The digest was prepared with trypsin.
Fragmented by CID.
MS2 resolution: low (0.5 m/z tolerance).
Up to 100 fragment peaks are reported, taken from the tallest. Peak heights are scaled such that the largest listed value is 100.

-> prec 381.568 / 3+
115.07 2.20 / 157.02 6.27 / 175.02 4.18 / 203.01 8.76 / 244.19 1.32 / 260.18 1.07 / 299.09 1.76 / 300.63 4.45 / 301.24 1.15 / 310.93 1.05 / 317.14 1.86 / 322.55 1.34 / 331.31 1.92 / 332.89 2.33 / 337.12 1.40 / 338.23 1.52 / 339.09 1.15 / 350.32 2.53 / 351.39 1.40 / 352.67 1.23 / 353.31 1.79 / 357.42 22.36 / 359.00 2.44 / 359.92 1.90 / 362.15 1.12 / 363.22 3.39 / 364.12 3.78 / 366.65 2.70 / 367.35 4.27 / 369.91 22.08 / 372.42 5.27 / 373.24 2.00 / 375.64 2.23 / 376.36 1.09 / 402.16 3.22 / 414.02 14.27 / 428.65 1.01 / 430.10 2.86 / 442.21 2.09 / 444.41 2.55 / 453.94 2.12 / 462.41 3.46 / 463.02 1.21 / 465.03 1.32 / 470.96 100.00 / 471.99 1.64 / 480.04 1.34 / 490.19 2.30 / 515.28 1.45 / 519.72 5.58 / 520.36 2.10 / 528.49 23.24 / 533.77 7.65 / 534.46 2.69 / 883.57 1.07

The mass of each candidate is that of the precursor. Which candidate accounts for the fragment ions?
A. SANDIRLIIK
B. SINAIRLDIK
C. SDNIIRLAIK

Choice C (SDNIIRLAIK).

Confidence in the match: confident
Labelled peaks: a2 175.02, b2 203.01, y5 2+ 300.63, b6 2+ 350.32, y6 2+ 357.42, prec-H2O 3+ 375.64, a4 402.16, y7 2+ 414.02, b4 430.10, b8 2+ 442.21, y4 444.41, y8 2+ 470.96, y9 2+ 528.49